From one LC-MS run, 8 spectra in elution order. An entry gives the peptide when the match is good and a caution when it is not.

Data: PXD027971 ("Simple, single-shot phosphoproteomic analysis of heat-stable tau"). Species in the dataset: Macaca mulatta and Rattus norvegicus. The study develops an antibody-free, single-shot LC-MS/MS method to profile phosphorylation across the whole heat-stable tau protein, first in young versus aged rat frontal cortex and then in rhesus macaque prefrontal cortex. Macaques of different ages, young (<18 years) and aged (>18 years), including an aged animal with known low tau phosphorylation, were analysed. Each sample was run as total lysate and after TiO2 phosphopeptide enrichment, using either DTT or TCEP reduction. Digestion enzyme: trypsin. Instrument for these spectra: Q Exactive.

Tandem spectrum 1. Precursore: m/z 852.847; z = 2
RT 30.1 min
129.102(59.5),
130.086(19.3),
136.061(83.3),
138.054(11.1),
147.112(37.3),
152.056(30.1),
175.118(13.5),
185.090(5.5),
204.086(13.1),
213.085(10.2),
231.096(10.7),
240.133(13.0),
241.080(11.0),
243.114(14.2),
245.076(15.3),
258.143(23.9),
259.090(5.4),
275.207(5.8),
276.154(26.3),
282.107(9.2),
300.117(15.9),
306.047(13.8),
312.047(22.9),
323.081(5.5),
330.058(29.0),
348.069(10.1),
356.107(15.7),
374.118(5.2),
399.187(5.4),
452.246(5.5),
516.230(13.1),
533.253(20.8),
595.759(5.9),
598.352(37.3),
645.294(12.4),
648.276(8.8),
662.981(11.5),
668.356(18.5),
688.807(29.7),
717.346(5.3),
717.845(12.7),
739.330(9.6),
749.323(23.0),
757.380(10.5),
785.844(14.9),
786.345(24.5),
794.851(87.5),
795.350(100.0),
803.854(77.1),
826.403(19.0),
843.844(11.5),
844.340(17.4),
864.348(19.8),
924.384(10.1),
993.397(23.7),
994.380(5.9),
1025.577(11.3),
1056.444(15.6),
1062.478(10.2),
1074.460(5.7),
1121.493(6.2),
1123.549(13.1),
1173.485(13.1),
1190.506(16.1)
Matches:
1. ETSVS[+79.9663]KEDTDQEEK, near certain
Peak annotations:
* 129.102 = y1-H2O
* 130.086 = y1-NH3
* 147.112 = y1
* 213.085 = b2-H2O
* 231.096 = b2
* 258.143 = y2-H2O
* 276.154 = y2
* 300.117 = b3-H2O
* 399.187 = b4-H2O
* 516.230 = y4-NH3
* 533.253 = y4
* 595.759 = y10-H3PO4++
* 645.294 = y11-H3PO4++
* 648.276 = y5
* 688.807 = y12-H3PO4++
* 739.330 = y13-H3PO4++
* 749.323 = y6
* 803.854 = precursor-H3PO4++
* 843.844 = precursor-H2O++
* 844.340 = precursor-H2O++ iso1
* 864.348 = y7
* 993.397 = y8
* 1074.460 = b10-H3PO4
* 1121.493 = y9
* 1190.506 = y10-H3PO4

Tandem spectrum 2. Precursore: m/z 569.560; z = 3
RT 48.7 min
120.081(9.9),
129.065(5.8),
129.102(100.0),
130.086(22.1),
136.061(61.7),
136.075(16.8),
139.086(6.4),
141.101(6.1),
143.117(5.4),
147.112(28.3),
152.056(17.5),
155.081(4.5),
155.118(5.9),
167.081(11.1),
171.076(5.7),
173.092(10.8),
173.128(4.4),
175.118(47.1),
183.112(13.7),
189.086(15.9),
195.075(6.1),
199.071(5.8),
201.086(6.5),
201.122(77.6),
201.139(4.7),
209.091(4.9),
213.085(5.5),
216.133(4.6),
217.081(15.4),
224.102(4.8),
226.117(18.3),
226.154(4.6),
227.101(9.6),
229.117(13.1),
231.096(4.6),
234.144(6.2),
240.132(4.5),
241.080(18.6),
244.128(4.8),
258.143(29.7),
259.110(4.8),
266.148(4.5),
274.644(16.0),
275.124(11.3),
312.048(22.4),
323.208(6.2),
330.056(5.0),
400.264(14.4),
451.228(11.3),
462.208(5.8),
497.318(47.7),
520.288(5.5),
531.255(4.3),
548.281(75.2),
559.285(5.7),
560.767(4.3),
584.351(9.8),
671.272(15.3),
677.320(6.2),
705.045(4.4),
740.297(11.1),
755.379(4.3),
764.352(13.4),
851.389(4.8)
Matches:
1. ERSDS[+79.9663]GGSSSEPFER, long shot
2. ERS[+79.9663]DSGGSSSEPFER, long shot
3. ERSDSGGS[+79.9663]SSEPFER, long shot
The peaks do not settle the modification site.
Peak annotations, assuming the first:
* 120.081 = imm(F)
* 175.118 = y1
* 226.117 = y3++
* 274.644 = y4++
* 451.228 = y3
* 531.255 = y4-NH3
* 548.281 = y4
* 671.272 = b7-H3PO4
* 677.320 = y5
* 764.352 = y6
* 851.389 = y7

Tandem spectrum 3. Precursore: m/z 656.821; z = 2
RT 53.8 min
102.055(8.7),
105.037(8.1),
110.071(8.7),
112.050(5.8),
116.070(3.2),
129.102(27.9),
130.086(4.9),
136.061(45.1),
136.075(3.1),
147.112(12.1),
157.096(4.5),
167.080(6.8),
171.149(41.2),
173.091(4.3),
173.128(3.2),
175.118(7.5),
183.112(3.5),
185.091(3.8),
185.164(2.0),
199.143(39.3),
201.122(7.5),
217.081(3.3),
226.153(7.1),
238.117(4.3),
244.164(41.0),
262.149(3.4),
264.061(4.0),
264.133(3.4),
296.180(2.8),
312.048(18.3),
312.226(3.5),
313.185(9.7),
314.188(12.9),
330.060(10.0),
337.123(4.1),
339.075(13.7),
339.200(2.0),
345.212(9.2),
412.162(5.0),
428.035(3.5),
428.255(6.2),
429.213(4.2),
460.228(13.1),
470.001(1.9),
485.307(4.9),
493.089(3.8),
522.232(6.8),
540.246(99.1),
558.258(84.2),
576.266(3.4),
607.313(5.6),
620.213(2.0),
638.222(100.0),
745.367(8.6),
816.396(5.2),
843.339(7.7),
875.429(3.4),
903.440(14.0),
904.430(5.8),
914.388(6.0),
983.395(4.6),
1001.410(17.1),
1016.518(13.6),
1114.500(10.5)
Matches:
1. VVISASTET[+79.9663]PTK, likely
2. VVISAS[+79.9663]TETPTK, long shot
3. VVISAST[+79.9663]ETPTK, long shot
The peaks do not settle the modification site.
Peak annotations, assuming the first:
* 102.055 = imm(E)
* 129.102 = y1-H2O
* 130.086 = y1-NH3
* 147.112 = y1
* 171.149 = a2
* 199.143 = b2
* 312.226 = b3
* 345.212 = y3
* 428.255 = y4-H3PO4
* 745.367 = y7-H3PO4
* 816.396 = y8-H3PO4
* 843.339 = y7
* 903.440 = y9-H3PO4
* 914.388 = y8
* 983.395 = y9-H2O
* 1001.410 = y9
* 1016.518 = y10-H3PO4
* 1114.500 = y10

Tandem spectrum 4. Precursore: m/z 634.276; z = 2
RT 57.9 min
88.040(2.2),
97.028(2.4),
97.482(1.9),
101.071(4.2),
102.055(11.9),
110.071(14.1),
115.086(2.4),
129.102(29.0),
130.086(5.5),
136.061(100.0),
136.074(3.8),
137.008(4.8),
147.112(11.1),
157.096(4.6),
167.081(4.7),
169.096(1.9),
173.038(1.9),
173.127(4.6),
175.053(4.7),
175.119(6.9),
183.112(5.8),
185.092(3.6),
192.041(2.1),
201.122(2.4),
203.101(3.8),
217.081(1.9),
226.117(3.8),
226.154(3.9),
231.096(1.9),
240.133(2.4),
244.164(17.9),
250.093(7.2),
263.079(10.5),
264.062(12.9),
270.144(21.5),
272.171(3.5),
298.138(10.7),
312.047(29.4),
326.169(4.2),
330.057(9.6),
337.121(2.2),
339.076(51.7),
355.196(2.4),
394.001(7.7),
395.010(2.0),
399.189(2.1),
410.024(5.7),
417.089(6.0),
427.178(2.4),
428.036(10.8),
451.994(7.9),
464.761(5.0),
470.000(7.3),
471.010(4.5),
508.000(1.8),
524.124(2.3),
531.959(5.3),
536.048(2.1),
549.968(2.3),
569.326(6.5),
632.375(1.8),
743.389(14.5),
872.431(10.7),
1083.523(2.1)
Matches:
1. DS[+79.9663]LESSPVEPK, near certain
Peak annotations:
* 88.040 = a1
* 102.055 = imm(E)
* 129.102 = y1-H2O
* 130.086 = y1-NH3
* 147.112 = y1
* 226.154 = y2-H2O
* 244.164 = y2
* 298.138 = b3-H3PO4
* 355.196 = y3-H2O
* 427.178 = b4-H3PO4
* 569.326 = y5
* 743.389 = y7
* 872.431 = y8

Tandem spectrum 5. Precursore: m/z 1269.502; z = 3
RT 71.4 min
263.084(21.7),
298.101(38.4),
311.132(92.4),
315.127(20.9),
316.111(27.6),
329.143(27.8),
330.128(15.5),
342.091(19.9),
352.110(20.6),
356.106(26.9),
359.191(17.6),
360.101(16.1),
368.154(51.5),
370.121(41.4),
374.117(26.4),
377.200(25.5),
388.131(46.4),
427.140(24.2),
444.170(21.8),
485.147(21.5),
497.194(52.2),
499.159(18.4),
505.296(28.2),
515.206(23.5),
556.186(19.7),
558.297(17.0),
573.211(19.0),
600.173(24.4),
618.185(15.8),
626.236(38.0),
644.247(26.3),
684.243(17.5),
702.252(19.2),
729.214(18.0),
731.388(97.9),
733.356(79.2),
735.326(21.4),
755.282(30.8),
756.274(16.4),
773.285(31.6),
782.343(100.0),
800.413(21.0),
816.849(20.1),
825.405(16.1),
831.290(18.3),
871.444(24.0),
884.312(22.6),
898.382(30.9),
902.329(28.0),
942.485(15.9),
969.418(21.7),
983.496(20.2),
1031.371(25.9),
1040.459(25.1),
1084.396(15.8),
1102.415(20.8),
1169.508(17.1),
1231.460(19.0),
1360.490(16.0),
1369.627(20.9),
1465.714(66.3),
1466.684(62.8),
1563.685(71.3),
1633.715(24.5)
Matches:
1. EAQGEEEEEAEEGGEEAATTS[+79.9663]PPAEEAAS[+79.9663]PEKETK, very likely
2. EAQGEEEEEAEEGGEEAAT[+79.9663]TSPPAEEAAS[+79.9663]PEKETK, long shot
The peaks do not settle the modification site.
Peak annotations, assuming the first:
* 298.101 = internal GEE-H2O
* 311.132 = b3-H2O
* 315.127 = internal QGE
* 316.111 = internal GEE
* 329.143 = b3
* 330.128 = internal EEA
* 359.191 = y3-H2O
* 368.154 = b4-H2O
* 370.121 = internal EEE-H2O
* 377.200 = y3
* 388.131 = internal EEE
* 444.170 = internal QGEE
* 497.194 = b5-H2O
* 505.296 = y4
* 515.206 = b5
* 626.236 = b6-H2O
* 644.247 = b6
* 731.388 = y6
* 733.356 = y14-H3PO4++
* 755.282 = b7-H2O
* 773.285 = b7
* 782.343 = y14++
* 800.413 = y7-H3PO4
* 816.849 = y15-H3PO4++
* 871.444 = y8-H3PO4
* 884.312 = b8-H2O
* 898.382 = y7
* 902.329 = b8
* 942.485 = y9-H3PO4
* 969.418 = y8
* 1031.371 = b9
* 1040.459 = y9
* 1084.396 = b10-H2O
* 1102.415 = b10
* 1169.508 = y10
* 1231.460 = b11
* 1360.490 = b12
* 1465.714 = y14-H3PO4
* 1563.685 = y14

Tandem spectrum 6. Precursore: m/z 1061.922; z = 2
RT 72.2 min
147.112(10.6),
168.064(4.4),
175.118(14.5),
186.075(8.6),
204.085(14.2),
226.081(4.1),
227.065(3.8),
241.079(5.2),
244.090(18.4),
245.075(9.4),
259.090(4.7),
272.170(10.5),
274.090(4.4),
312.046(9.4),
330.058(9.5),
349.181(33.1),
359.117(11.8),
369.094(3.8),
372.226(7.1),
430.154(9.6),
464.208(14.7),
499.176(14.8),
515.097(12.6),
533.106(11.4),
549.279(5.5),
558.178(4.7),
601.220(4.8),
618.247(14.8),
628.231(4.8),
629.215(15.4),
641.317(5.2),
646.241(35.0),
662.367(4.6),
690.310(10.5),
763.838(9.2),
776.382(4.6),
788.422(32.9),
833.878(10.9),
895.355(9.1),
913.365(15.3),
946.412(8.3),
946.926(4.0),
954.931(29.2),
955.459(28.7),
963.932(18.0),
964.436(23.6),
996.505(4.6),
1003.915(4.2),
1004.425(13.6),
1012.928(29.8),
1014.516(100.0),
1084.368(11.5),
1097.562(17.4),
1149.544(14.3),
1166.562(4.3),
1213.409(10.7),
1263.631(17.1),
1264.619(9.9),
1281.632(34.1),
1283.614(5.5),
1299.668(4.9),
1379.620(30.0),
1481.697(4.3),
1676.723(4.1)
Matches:
1. NEDAS[+79.9663]FPST[+79.9663]PEPVKDSSR, near certain
Peak annotations:
* 175.118 = y1
* 226.081 = b2-H2O
* 227.065 = b2-NH3
* 244.090 = b2
* 245.075 = internal ED
* 349.181 = y3
* 359.117 = b3
* 430.154 = b4
* 464.208 = y4
* 499.176 = b5-H3PO4
* 549.279 = y10-H3PO4++
* 641.317 = y12-H3PO4++
* 646.241 = b6-H3PO4
* 690.310 = y12++
* 763.838 = y13++
* 788.422 = y7
* 833.878 = y15-H3PO4++
* 996.505 = y9-H2O
* 1012.928 = precursor-H3PO4++
* 1014.516 = y9
* 1097.562 = y10-H3PO4
* 1281.632 = y12-H3PO4
* 1379.620 = y12

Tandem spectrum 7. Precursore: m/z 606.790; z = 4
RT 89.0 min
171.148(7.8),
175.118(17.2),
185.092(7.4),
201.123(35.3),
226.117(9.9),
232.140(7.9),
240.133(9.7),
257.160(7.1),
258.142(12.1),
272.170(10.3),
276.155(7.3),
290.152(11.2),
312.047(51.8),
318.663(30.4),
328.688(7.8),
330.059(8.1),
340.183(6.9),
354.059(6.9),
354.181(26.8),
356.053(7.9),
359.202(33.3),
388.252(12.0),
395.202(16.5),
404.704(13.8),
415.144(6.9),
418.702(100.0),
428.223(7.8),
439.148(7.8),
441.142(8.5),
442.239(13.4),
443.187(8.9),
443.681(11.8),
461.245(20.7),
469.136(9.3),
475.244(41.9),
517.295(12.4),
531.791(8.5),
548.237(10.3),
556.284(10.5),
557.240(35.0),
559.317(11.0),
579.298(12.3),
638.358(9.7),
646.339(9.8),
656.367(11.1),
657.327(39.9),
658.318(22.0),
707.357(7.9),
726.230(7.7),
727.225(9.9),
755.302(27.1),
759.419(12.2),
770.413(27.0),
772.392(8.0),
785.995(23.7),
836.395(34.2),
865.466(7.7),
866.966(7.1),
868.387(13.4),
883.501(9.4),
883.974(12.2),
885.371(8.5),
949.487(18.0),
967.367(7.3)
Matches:
1. GLHKQPGFPQPS[+79.9663]PSDDPSLSPR, likely
2. GLHKQPGFPQPSPS[+79.9663]DDPSLSPR, long shot
The peaks do not settle the modification site.
Peak annotations, assuming the first:
* 175.118 = y1
* 240.133 = b7+++
* 272.170 = y2
* 328.688 = y6++
* 359.202 = y3
* 559.317 = y5
* 638.358 = y6-H2O
* 656.367 = y6
* 865.466 = b8

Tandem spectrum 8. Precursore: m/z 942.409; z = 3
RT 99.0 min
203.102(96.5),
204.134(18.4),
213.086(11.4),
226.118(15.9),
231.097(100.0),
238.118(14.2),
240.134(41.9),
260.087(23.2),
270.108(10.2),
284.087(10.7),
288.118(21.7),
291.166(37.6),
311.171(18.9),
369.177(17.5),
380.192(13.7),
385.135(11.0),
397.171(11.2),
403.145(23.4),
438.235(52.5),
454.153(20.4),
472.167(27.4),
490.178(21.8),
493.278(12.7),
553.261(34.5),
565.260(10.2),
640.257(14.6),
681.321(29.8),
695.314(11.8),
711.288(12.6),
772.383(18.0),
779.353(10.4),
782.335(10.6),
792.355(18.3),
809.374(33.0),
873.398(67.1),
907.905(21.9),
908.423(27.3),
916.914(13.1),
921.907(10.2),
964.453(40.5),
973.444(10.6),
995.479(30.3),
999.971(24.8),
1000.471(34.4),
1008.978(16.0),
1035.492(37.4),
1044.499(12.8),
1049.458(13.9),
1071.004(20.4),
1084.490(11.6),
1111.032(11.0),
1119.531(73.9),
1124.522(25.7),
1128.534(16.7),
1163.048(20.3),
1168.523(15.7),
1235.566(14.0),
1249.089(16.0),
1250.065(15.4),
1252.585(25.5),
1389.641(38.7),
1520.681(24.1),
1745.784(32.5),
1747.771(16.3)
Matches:
1. TEGDSPAAALS[+79.9663]PQMHQESVQQDFSGK, near certain
Peak annotations:
* 203.102 = a2
* 204.134 = y2
* 213.086 = b2-H2O
* 226.118 = internal PQ
* 231.097 = b2
* 240.134 = internal PAA
* 260.087 = internal GDS
* 270.108 = b3-H2O
* 288.118 = b3
* 291.166 = y3
* 311.171 = internal PAAA
* 385.135 = b4-H2O
* 403.145 = b4
* 438.235 = y4
* 472.167 = b5-H2O
* 490.178 = b5
* 553.261 = y5
* 640.257 = b7-H2O
* 681.321 = y6
* 711.288 = b8-H2O
* 782.335 = b9-H2O
* 792.355 = y7-NH3
* 809.374 = y7
* 873.398 = y15++
* 907.905 = y16-H3PO4++
* 964.453 = y17-H3PO4++
* 995.479 = y9
* 999.971 = y18-H3PO4++
* 1000.471 = y18-H3PO4++ iso1
* 1035.492 = y19-H3PO4++
* 1071.004 = y20-H3PO4++
* 1119.531 = y21-H3PO4++
* 1124.522 = y10
* 1163.048 = y22-H3PO4++
* 1168.523 = y21++
* 1252.585 = y11
* 1389.641 = y12
* 1520.681 = y13
* 1745.784 = y15